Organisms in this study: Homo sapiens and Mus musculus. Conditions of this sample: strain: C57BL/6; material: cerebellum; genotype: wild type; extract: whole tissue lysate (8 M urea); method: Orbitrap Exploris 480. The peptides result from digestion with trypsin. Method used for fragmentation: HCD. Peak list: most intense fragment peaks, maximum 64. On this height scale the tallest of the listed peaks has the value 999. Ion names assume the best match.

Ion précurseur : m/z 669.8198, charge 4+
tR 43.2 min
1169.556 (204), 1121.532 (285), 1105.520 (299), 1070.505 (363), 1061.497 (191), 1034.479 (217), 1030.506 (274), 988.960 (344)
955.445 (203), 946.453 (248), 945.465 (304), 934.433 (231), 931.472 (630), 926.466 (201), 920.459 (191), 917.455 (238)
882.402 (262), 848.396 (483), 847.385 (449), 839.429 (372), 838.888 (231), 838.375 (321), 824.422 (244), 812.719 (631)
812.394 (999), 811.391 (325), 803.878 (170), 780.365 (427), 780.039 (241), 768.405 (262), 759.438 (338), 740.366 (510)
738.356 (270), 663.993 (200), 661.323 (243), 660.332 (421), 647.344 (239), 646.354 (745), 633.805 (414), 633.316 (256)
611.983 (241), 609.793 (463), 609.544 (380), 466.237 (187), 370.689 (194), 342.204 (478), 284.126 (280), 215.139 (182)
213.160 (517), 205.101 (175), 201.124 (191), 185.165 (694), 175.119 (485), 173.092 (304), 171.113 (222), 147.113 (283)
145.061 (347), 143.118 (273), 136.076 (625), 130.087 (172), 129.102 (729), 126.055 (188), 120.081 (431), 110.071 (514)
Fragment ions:
175.119 y1
740.366 y6
370.689 y6++
839.429 y7
926.466 y8
661.323 y11++
945.465 y16++
988.960 y17++
1070.505 y18++
1169.556 y20++
780.039 y20+++
812.394 y21+++
609.544 y21++++
633.805 y22++++
145.061 b2
1061.497 y18-H2O++
110.071 H immonium
136.076 Y immonium
609.793 y21++++ iso1
Interpretation: GSPPPTYSPSMRPTYMSVADEHLR (good)
PTMs: none
Molecular formula: C116H178N32O37S2
Calculated mass: 2675.2472 Da
Intensity explained: 34%
Cleavages seen: 11 of 23
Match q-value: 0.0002
Order not fixed by the main ion series: G1-S2, P5-T6, P9-P13, T14-M16, A19-L23